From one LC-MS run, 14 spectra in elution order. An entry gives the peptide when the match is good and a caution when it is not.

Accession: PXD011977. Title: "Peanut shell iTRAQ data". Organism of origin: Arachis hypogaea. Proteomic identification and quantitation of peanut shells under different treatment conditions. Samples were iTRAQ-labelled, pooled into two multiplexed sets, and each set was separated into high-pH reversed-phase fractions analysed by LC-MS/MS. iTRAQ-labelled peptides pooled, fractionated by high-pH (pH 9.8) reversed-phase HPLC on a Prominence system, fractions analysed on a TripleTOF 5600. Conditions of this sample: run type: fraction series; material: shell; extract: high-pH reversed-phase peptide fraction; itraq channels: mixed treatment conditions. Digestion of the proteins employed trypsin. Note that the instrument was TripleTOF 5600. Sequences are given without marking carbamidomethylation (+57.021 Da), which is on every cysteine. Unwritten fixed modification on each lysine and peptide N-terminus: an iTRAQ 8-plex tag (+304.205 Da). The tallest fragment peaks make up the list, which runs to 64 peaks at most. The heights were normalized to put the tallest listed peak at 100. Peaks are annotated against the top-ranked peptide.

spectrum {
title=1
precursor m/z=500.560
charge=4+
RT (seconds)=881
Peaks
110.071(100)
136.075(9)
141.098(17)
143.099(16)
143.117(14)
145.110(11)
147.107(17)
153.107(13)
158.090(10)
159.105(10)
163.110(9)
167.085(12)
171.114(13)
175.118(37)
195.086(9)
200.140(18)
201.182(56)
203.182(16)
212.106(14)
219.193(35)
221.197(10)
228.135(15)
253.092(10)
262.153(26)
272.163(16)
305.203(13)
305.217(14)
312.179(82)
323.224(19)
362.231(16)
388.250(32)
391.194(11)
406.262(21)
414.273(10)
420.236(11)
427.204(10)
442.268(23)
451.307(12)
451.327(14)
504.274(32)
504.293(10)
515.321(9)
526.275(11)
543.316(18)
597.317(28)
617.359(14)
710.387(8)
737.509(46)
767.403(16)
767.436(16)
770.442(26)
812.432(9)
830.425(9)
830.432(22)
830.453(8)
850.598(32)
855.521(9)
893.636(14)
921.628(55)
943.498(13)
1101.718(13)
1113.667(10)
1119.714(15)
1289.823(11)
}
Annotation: 175.12 is y1; 312.18 is y2; 427.20 is y3; 526.28 is y4; 597.32 is y5; 710.39 is y6; 767.40 is y7; 737.51 is b1; 850.60 is b2; 921.63 is b3; 1119.71 is b5; 1289.82 is b7; 158.09 is y1-NH3; 1101.72 is b5-H2O; 893.64 is a3; 110.07 is immonium H
Likeliest peptide: KLAPTIGIAVDHR
Estimated probability: 99%
Formula: C76[13C]14H155N25[15N]2O23
Backbone bonds with an ion: 11 of 12

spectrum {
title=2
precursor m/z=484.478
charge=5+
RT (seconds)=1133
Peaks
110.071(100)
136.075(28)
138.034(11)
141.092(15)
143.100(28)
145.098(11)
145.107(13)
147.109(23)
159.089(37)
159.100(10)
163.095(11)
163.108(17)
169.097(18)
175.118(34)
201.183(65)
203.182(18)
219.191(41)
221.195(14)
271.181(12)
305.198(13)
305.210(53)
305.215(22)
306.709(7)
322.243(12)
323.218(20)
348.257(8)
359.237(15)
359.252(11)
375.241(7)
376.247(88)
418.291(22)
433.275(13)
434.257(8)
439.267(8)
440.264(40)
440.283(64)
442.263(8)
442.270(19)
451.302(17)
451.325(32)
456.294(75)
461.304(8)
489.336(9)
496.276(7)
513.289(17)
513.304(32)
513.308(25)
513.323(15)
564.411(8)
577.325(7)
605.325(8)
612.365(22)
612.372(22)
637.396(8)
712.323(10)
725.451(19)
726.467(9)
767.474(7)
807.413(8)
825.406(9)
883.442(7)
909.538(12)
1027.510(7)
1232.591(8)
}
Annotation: 175.12 is y1; 359.24 is y3; 456.29 is y4; 376.25 is b1; 513.31 is b2; 612.37 is b3; 725.45 is b4; 271.18 is y2-NH3; 439.27 is y4-NH3; 348.26 is a1; 110.07 is immonium H; 305.21 is whole tag
Likeliest peptide: AHVIVIGATNRPNSIDPALR
Estimated probability: 90%
Formula: C99[13C]7H180N33[15N]O30
Backbone bonds with an ion: 7 of 19

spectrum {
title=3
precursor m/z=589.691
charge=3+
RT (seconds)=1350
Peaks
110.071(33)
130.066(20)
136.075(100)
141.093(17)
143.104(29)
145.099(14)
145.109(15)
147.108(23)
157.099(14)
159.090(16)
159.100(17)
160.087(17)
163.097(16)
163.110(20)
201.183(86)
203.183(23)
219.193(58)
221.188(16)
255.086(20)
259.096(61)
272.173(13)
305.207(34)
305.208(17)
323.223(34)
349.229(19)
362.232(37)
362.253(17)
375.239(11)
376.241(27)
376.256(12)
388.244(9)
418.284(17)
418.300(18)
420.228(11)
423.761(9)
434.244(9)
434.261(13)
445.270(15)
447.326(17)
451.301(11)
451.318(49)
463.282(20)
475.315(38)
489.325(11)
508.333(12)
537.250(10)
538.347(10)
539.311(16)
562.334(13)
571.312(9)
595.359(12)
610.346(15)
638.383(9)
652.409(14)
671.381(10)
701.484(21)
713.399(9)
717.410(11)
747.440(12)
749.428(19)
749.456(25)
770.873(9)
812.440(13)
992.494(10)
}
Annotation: 451.32 is y1; 508.33 is y2; 749.46 is y5; 423.76 is y6++; 362.23 is b1; 475.32 is b2; 701.48 is b4; 447.33 is a2; 136.08 is immonium Y
Likeliest peptide: GILLYGPPGSGK
Estimated probability: 99%
Formula: C68[13C]14H135N19[15N]2O21
Backbone bonds with an ion: 7 of 11

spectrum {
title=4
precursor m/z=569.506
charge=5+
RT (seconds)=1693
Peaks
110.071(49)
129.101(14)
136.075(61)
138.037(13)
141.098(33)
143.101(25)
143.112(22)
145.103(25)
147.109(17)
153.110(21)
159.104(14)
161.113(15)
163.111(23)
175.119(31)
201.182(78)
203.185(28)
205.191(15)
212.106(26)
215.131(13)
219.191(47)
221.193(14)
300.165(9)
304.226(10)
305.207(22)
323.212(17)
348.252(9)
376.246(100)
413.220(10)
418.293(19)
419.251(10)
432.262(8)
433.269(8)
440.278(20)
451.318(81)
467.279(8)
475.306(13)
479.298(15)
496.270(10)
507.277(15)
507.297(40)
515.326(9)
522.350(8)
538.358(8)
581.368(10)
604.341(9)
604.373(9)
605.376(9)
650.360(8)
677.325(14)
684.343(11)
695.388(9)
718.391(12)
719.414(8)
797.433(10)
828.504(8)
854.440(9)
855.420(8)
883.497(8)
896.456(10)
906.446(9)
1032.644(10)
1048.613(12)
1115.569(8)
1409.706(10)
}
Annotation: 451.32 is y1; 376.25 is b1; 507.30 is b2; 604.34 is b3; 718.39 is b4; 1115.57 is b19++; 348.25 is a1; 479.30 is a2; 136.08 is immonium Y
Likeliest peptide: AMPNVLMLRPADGNETAGSYK
Estimated probability: 90%
Formula: C109[13C]14H203N33[15N]2O37S2
Backbone bonds with an ion: 6 of 20

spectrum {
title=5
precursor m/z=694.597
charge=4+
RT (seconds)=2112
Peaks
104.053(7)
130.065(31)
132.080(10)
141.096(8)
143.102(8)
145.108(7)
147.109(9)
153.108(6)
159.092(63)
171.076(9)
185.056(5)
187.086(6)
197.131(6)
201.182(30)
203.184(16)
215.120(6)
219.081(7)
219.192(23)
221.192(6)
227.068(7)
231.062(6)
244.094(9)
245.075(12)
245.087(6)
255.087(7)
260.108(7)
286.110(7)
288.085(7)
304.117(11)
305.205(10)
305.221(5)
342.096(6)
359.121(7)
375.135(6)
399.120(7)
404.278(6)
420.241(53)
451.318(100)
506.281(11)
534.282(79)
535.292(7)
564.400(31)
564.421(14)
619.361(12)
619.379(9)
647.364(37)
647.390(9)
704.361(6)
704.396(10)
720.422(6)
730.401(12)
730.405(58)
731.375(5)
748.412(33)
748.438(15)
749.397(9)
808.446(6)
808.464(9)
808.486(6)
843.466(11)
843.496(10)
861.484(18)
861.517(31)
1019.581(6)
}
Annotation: 451.32 is y1; 564.40 is y2; 808.46 is y4; 420.24 is b1; 534.28 is b2; 647.36 is b3; 748.41 is b4; 861.48 is b5; 730.41 is b4-H2O; 731.38 is b4-NH3; 843.50 is b5-H2O; 506.28 is a2; 619.38 is a3; 720.42 is a4; 231.06 is DD internal; 244.09 is QD internal; 245.08 is DE internal; 359.12 is QDD internal; 104.05 is immonium M; 159.09 is immonium W
Likeliest peptide: DNLTLWTSDMQDDGADEIK
Estimated probability: 90%
Formula: C104[13C]14H187N29[15N]2O43S
Backbone bonds with an ion: 8 of 18

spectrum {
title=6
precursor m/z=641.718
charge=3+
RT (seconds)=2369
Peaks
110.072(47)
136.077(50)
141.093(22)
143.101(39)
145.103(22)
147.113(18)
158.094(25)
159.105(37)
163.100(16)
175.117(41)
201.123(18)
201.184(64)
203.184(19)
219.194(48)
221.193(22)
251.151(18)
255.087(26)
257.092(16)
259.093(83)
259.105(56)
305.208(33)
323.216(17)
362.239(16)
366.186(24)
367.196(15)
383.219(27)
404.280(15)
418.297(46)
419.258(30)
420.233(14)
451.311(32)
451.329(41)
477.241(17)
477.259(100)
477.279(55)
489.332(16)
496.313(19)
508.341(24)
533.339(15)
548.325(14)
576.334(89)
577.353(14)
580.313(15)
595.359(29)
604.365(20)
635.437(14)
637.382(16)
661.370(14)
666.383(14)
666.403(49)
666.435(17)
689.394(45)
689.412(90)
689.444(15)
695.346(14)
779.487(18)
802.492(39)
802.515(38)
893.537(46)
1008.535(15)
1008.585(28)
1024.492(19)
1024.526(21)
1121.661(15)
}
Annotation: 175.12 is y1; 383.22 is y3; 595.36 is y5; 666.40 is y6; 779.49 is y7; 893.54 is y8; 1121.66 is y10; 362.24 is b1; 477.26 is b2; 576.33 is b3; 689.41 is b4; 802.49 is b5; 158.09 is y1-NH3; 366.19 is y3-NH3; 548.33 is a3; 110.07 is immonium H
Likeliest peptide: GDVLIIDNLAVLHAR
Estimated probability: 99%
Formula: C79[13C]7H147N24[15N]O24
Backbone bonds with an ion: 11 of 14

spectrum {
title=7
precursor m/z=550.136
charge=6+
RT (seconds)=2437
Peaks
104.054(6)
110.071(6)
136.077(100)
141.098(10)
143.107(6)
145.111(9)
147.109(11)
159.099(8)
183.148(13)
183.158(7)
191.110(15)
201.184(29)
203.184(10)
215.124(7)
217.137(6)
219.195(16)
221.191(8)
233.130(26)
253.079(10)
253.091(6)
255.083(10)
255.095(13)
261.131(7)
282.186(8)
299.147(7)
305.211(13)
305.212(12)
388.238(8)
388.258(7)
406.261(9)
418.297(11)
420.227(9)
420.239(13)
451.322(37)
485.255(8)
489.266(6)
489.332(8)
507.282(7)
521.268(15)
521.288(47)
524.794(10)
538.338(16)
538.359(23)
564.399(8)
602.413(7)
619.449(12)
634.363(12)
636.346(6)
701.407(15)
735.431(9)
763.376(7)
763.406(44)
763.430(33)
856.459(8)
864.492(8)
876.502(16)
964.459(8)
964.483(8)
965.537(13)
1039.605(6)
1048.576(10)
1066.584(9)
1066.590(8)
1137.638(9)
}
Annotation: 451.32 is y1; 538.36 is y2; 701.41 is y3; 864.49 is y4; 406.26 is b1; 521.29 is b2; 634.36 is b3; 763.41 is b4; 876.50 is b5; 104.05 is immonium M; 136.08 is immonium Y; 305.21 is whole tag
Likeliest peptide: TDLEIPIAIRPTSETVMYPYYSK
Estimated probability: 90%
Formula: C137[13C]14H239N33[15N]2O44S
Backbone bonds with an ion: 9 of 22

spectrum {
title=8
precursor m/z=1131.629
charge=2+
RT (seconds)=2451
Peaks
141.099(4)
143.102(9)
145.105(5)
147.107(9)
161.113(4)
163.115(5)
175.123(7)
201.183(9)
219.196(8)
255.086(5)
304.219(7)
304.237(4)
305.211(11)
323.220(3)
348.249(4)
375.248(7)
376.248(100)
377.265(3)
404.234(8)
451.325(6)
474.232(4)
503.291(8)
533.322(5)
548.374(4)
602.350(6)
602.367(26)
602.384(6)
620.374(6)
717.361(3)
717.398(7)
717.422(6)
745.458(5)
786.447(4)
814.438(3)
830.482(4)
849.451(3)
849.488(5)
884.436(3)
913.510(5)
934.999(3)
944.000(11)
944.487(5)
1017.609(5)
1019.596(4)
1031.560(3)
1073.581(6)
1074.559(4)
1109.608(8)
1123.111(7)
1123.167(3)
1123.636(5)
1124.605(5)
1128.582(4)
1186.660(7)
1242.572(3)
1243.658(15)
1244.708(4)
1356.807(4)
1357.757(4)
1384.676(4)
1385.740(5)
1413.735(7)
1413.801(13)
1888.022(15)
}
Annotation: 175.12 is y1; 404.23 is y3; 503.29 is y4; 602.37 is y5; 717.40 is y6; 830.48 is y7; 1073.58 is y9; 1186.66 is y10; 1243.66 is y11; 1413.80 is y13; 944.00 is y17++; 376.25 is b1; 620.37 is b3; 849.49 is b5; 1019.60 is b7; 935.00 is y17-H2O++; 348.25 is a1; 1123.11 is precursor-NH3++
Likeliest peptide: APFTQGLGLENIDVVTQR
Estimated probability: 99%
Formula: C93[13C]7H164N27[15N]O31
Backbone bonds with an ion: 12 of 17

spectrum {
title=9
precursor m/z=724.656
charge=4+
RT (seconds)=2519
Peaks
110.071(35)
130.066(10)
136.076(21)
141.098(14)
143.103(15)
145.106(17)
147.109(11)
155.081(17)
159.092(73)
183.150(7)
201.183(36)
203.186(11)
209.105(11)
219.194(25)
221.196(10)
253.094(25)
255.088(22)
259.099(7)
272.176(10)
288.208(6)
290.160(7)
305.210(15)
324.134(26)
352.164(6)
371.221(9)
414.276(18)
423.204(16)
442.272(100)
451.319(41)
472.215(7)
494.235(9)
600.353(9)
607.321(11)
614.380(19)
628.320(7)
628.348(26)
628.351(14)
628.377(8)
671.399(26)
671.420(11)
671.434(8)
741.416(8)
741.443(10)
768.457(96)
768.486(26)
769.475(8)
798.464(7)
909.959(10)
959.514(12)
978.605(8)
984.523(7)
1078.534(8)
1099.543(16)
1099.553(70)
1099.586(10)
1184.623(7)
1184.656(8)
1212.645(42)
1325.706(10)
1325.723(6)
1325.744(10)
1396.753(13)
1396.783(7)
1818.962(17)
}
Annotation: 451.32 is y1; 614.38 is y2; 671.40 is y3; 768.46 is y4; 978.61 is y6; 442.27 is b1; 628.35 is b2; 741.44 is b3; 371.22 is b3++; 798.46 is b4; 984.52 is b6; 1099.54 is b7; 1212.65 is b8; 1325.72 is b9; 1396.75 is b10; 1818.96 is b14; 909.96 is b14++; 959.51 is b15++; 741.42 is y11-H2O++; 414.28 is a1; 600.35 is a2; 155.08 is PG internal; 209.11 is AH internal; 253.09 is HD internal; 352.16 is HDV internal; 110.07 is immonium H; 136.08 is immonium Y; 159.09 is immonium W
Likeliest peptide: HWIGGEDILAVAHDVPIPGYK
Estimated probability: 99%
Formula: C121[13C]14H207N33[15N]2O35
Backbone bonds with an ion: 15 of 20

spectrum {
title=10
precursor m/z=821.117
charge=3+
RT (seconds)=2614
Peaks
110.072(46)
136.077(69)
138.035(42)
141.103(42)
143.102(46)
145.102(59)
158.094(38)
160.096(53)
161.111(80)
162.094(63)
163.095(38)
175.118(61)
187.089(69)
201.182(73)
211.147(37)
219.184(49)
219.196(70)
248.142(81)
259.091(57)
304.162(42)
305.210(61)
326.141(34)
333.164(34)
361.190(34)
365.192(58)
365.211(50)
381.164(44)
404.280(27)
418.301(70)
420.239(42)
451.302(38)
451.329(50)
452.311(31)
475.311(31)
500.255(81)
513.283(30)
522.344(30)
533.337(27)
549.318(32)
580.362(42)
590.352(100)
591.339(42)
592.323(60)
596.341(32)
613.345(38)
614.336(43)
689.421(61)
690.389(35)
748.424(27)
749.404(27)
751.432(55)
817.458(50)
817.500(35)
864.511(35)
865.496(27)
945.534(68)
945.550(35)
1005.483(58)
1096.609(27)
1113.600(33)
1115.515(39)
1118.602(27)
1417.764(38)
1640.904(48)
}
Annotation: 175.12 is y1; 500.26 is y4; 613.35 is y5; 1005.48 is y8; 1417.76 is y12; 475.31 is b2; 590.35 is b3; 689.42 is b4; 817.46 is b5; 945.53 is b6; 158.09 is y1-NH3; 1113.60 is b8-H2O; 136.08 is immonium Y
Likeliest peptide: GLDVQQVSLVINYDLPNNR
Estimated probability: 99%
Formula: C101[13C]7H177N30[15N]O34
Backbone bonds with an ion: 10 of 18

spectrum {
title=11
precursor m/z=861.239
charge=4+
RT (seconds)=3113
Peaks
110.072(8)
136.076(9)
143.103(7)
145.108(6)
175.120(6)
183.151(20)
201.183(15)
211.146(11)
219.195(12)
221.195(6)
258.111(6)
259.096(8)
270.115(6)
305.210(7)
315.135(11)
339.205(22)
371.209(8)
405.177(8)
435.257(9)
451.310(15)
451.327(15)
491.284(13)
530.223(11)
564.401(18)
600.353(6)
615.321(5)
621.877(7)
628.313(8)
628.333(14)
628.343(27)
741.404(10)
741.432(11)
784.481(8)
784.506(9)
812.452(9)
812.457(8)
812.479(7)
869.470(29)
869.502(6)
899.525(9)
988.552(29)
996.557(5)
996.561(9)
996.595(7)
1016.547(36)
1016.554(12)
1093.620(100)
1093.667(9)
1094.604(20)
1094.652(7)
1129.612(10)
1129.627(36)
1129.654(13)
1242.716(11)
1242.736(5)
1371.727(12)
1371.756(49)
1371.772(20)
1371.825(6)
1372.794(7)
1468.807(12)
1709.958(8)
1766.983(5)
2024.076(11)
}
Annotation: 451.31 is y1; 564.40 is y2; 784.48 is y4; 899.53 is y5; 996.56 is y6; 1093.62 is y7; 491.28 is b2; 628.33 is b3; 741.43 is b4; 371.21 is b4++; 812.46 is b5; 869.47 is b6; 1016.55 is b7; 1129.63 is b8; 1242.72 is b9; 1371.76 is b10; 1468.81 is b11; 1709.96 is b13; 1766.98 is b14; 2024.08 is b17; 988.55 is a7; 183.15 is PI-CO internal; 211.15 is PI internal; 258.11 is GEA internal; 339.21 is PIQ internal; 530.22 is PPDGY internal; 110.07 is immonium H; 136.08 is immonium Y; 305.21 is whole tag
Likeliest peptide: GEHIAGFLLEPIQGEAGVIIPPDGYLK
Estimated probability: 99%
Formula: C146[13C]14H253N37[15N]2O44
Backbone bonds with an ion: 19 of 26

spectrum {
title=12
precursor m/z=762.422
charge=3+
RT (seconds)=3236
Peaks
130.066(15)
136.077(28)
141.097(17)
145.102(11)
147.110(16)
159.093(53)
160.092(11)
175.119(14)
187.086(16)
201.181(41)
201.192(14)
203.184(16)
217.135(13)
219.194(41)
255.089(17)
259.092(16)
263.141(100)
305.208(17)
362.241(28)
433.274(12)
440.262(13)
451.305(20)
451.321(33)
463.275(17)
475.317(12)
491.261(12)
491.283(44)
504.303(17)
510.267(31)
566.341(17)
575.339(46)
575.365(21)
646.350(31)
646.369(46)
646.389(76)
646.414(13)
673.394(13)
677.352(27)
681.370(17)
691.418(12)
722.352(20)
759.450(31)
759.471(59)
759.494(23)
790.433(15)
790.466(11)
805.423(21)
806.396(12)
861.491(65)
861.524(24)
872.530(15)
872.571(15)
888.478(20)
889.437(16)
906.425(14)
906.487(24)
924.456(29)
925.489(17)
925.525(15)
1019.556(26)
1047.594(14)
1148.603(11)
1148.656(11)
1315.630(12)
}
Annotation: 175.12 is y1; 362.24 is b1; 433.27 is b2; 504.30 is b3; 575.34 is b4; 646.39 is b5; 759.47 is b6; 491.26 is y4-NH3; 136.08 is immonium Y
Likeliest peptide: GAAAAIVVYDISNIDSFVR
Estimated probability: 50%

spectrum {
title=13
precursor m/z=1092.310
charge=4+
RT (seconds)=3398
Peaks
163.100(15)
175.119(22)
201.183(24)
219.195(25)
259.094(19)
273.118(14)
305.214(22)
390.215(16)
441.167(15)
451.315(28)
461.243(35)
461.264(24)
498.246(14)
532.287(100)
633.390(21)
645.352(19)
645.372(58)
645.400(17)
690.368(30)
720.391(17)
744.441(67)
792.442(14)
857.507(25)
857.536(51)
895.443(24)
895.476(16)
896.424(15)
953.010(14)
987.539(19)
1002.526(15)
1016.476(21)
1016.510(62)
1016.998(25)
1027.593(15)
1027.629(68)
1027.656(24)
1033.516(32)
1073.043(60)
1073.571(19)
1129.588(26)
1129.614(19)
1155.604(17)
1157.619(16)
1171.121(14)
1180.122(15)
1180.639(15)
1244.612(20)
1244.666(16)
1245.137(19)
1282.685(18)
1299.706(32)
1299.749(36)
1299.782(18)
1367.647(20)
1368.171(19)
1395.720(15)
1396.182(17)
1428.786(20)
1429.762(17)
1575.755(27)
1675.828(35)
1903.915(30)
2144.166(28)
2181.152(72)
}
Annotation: 175.12 is y1; 390.22 is y3; 461.24 is y4; 532.29 is y5; 645.37 is y6; 744.44 is y7; 857.51 is y8; 1027.63 is y10; 1299.75 is y13; 1428.79 is y14; 633.39 is b4; 1033.52 is b9; 1575.76 is b13; 895.44 is b15++; 1903.92 is b16; 1016.51 is b17++; 1073.04 is b18++; 1129.59 is b19++; 1180.12 is b20++; 1244.61 is b21++; 1367.65 is b23++; 1396.18 is b24++; 1171.12 is b20-H2O++; 273.12 is GNT internal; 305.21 is whole tag
Likeliest peptide: GTGIGGGNDEREQTLNQLLTEMDGFEGNTGIIVIAATNR
Estimated probability: 99%
Formula: C176[13C]7H301N54[15N]O66S
Backbone bonds with an ion: 22 of 38

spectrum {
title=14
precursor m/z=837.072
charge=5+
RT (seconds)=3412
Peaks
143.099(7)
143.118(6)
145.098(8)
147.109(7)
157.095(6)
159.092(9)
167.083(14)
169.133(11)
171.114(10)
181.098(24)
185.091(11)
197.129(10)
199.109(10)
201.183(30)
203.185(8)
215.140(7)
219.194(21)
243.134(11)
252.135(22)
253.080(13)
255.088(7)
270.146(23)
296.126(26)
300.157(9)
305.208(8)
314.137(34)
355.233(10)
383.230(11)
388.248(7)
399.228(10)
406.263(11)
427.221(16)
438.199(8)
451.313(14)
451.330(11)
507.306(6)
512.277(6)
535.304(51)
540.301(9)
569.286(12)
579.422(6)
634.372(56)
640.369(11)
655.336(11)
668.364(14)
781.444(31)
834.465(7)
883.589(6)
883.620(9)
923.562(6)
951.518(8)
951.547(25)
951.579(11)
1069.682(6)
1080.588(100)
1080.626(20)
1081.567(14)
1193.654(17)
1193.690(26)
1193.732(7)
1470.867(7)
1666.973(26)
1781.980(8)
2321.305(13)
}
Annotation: 451.31 is y1; 883.62 is y2; 1069.68 is y4; 1470.87 is y7; 1666.97 is y9; 1781.98 is y10; 2321.31 is y15; 406.26 is b1; 535.30 is b2; 634.37 is b3; 781.44 is b4; 951.55 is b6; 1080.59 is b7; 1193.69 is b8; 507.31 is a2; 143.12 is GL-CO internal; 167.08 is PS-H2O internal; 169.13 is VP-CO internal; 171.11 is GL internal; 181.10 is PT-H2O internal; 185.09 is PS internal; 197.13 is VP internal; 199.11 is PT internal; 215.14 is LE-CO internal; 243.13 is LE internal; 252.14 is PTA-H2O internal; 270.15 is PTA internal; 296.13 is PSE-H2O internal; 300.16 is GLE internal; 314.14 is PSE internal; 383.23 is IPTA internal; 427.22 is PSEI internal; 540.30 is PSEIL internal; 655.34 is PSEILD internal; 159.09 is immonium W
Likeliest peptide: TEVFGLEIPTAIEGVPSEILDPVNTWADKK
Estimated probability: 90%
Formula: C170[13C]21H306N43[15N]3O57
Backbone bonds with an ion: 14 of 29